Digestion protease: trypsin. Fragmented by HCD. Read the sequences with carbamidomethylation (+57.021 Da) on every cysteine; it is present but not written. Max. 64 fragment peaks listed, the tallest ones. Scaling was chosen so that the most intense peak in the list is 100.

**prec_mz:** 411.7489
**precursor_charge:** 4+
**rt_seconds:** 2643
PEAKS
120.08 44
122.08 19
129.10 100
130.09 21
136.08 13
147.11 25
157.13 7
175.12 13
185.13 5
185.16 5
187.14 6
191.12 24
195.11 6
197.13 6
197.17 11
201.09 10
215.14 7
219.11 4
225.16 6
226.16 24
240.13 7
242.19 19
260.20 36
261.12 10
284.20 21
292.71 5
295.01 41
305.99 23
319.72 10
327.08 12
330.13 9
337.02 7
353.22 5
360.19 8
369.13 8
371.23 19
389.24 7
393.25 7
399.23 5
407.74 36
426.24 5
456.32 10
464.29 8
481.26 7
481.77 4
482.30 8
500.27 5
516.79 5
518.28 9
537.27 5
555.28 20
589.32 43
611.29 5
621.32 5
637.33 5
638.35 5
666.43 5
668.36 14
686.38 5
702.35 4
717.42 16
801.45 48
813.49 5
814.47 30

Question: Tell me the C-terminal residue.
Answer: Lysine, symbol K.

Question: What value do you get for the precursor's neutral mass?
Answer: It comes to 1642.966 Da, via (m/z − 1.00728) × 4.

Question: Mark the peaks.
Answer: 120.08 imm F; 129.10 y1-18; 130.09 y1-17; 147.11 y1; 225.16 b2-17; 242.19 b2; 260.20 y2; 330.13 int AEE; 371.23 y3-18; 389.24 y3; 399.23 y7-17^2; 407.74 y7^2; 426.24 int PKAE; 464.29 b8^2; 482.30 b4-17; 500.27 y4-18; 516.79 y9^2; 518.28 y4; 555.28 int PKAEE; 589.32 y5; 668.36 int PKAEEL; 717.42 y6; 813.49 b7-17; 814.47 y7

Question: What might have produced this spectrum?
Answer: KLKEIAFPKAEELK
ID confidence: very high

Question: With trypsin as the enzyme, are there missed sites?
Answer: 3, after K1, K3 and K9.

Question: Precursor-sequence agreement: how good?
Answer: Since the calculated m/z is 411.7487, the error works out to +0.4 ppm.

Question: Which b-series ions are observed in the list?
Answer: b2 and b8.